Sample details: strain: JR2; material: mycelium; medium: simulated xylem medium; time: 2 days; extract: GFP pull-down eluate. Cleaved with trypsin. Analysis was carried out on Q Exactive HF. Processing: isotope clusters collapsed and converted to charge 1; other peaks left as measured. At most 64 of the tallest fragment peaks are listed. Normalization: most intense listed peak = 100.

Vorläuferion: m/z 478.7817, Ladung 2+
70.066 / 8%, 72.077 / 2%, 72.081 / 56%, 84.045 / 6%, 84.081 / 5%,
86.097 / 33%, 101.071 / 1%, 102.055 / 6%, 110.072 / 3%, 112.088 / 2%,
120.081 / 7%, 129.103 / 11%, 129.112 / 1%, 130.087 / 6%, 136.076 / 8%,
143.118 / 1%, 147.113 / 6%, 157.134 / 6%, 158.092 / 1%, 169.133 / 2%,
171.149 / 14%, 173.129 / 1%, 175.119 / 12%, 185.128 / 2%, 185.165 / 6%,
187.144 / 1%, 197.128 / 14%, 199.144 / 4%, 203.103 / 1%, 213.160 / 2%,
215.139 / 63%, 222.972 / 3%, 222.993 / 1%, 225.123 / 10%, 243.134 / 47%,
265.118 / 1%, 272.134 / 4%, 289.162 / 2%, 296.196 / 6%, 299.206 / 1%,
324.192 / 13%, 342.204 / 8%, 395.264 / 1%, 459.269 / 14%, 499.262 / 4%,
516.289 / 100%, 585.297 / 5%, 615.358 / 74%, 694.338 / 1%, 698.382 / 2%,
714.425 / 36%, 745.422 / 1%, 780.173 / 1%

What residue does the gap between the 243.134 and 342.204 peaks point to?
With a residue mass of 99.068, valine (V) matches the gap of 99.070.

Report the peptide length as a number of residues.
It contains 9 residues.

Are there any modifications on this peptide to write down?
Negative.

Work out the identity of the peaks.
* 72.081 = V immonium
* 84.045 = E-H2O immonium
* 86.097 = L/I immonium
* 102.055 = a1
* 112.088 = R-NH3 immonium
* 129.112 = R immonium
* 158.092 = y1-NH3
* 171.149 = internal VV-CO
* 175.119 = y1
* 185.165 = internal LV-CO
* 199.144 = internal VV
* 213.160 = internal LV
* 215.139 = a2
* 225.123 = b2-H2O
* 243.134 = b2
* 272.134 = y2-NH3
* 289.162 = y2
* 324.192 = b3-H2O
* 342.204 = b3
* 459.269 = y4
* 499.262 = y5-NH3
* 516.289 = y5
* 615.358 = y6
* 714.425 = y7

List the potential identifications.
ELVVGGLNR (0.99)

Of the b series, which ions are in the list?
b2 and b3.

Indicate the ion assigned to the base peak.
Peak m/z 516.289 -> y5: the last 5 residues (GGLNR), charge 1+.